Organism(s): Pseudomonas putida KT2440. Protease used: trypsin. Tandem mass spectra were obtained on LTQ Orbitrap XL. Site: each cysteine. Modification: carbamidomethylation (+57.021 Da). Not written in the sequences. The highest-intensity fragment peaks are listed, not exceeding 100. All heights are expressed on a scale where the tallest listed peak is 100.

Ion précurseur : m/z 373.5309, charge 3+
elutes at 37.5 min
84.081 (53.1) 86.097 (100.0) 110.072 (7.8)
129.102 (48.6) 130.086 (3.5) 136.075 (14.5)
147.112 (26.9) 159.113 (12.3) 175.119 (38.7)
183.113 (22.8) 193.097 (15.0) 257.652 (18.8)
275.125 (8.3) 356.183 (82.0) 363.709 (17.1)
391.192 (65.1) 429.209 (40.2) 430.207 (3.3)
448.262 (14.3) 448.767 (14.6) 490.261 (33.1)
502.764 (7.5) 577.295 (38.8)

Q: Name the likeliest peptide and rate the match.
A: KGQDISVSER
Probability: 0.90
Runners-up: KGQEVSVSER (0.10)
Different peptides fit this precursor.

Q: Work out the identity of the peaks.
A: 86.097 -> imm(L/I), 356.183 -> b7-NH3++, 391.192 -> y3, 84.081 -> imm(K-NH3), 429.209 -> b4, 577.295 -> y5, 175.119 -> y1, 490.261 -> y4

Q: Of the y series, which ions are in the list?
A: y1, y3, y4 and y5.

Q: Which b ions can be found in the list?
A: b4.

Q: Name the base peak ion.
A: m/z 86.097 is identified as imm(L/I), representing the immonium ion of leucine or isoleucine.

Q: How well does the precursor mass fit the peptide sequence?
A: Theoretical m/z 373.5315; mass error -1.7 ppm.